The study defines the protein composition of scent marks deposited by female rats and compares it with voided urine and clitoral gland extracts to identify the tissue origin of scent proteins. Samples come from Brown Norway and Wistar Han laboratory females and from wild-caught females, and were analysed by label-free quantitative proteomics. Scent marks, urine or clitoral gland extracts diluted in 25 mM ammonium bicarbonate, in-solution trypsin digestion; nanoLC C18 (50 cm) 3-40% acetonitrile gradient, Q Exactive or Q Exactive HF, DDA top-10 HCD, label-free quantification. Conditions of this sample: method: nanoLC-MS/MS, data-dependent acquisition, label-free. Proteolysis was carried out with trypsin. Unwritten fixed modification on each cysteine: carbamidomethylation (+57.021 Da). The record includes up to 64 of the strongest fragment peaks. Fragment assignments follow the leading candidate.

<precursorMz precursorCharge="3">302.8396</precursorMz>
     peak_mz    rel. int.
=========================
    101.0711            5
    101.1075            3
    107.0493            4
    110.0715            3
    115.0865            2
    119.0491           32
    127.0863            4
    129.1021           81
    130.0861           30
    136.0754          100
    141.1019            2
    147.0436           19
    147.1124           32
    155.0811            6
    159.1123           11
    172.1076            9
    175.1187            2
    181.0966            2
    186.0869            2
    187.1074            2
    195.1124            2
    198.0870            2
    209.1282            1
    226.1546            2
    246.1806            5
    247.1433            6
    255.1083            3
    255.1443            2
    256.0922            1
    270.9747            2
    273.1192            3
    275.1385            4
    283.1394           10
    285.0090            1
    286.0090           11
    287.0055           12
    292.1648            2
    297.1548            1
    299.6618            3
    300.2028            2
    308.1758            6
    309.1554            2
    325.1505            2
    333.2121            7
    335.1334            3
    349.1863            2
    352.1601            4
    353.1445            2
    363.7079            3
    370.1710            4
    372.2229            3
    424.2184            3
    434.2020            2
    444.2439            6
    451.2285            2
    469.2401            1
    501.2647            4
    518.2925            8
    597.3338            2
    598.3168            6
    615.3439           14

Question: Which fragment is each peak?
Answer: immonium Q 101.0711; immonium K 101.1075; int PG-CO 127.0863; y1-H2O 129.1021; y1-NH3 130.0861; immonium Y 136.0754; y1 147.1124; int PG 155.0811; int SV-CO 159.1123; int GQ 186.0869; int SV 187.1074; b3^2+ 195.1124; int KP 226.1546; y2 246.1806; int GQS-H2O 255.1083; int GQS 273.1192; b2-NH3 275.1385; int PGQ 283.1394; b2 292.1648; y6-NH3^2+ 299.6618; y6^2+ 308.1758; y3 333.2121; y7-NH3^2+ 363.7079; int PGQS 370.1710; y7^2+ 372.2229; y4-NH3 444.2439; int PGQSV 469.2401; y5-NH3 501.2647; y5 518.2925; y6-H2O 597.3338; y6-NH3 598.3168; y6 615.3439

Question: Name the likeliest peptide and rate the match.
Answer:
- YKPGQSVK | 99%